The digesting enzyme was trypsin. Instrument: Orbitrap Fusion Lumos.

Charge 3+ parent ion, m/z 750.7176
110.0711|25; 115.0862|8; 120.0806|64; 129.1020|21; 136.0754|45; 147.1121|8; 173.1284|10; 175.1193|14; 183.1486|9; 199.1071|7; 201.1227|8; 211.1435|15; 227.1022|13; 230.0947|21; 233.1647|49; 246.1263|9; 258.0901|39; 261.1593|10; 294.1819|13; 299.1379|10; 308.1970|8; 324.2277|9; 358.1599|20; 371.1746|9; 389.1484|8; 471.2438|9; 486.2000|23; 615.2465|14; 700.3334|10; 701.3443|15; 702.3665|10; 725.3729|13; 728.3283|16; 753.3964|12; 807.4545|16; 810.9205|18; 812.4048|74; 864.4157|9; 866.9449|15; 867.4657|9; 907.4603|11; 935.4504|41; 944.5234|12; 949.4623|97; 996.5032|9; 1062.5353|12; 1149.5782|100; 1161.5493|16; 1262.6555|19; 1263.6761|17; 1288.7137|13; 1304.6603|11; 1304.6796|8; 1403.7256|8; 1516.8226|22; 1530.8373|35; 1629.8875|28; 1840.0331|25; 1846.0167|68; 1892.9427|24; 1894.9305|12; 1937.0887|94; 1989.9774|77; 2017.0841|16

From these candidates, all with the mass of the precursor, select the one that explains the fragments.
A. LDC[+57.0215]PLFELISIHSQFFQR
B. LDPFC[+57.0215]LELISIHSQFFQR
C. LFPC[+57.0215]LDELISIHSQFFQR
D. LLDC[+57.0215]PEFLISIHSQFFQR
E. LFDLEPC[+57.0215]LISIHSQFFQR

Select C (LFPC[+57.0215]LDELISIHSQFFQR). Matched b and y ions: 9 for A, 7 for B, 11 for C, 8 for D and 9 for E.

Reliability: 99%
Peak labels: 1149.5782 is y9; 949.4623 is y7; 1989.9774 is y16; 812.4048 is y6; 120.0806 is immonium F; 233.1647 is a2; 110.0711 is immonium H; 1892.9427 is y15; 486.2000 is internal PC[+57.0215]LD; 358.1599 is internal LDE; 1262.6555 is y10; 728.3283 is internal PC[+57.0215]LDEL; 866.9449 is y14(2+); 175.1193 is y1; 615.2465 is internal PC[+57.0215]LDE; 725.3729 is y5; 1062.5353 is y8; 261.1593 is b2; 371.1746 is internal PC[+57.0215]L; 471.2438 is internal LDEL; 389.1484 is internal C[+57.0215]LD
Likely also present: ISNPPILLVC[+57.0215]SLHASLEIFK, charge 3, m/z 751.09; its peaks: 147.1121 is y1; 201.1227 is b2; 294.1819 is y2; 807.4545 is y7; 944.5234 is y8; 1304.6603 is y11; 1403.7256 is y12; 1516.8226 is y13; 1840.0331 is y16; 1937.0887 is y17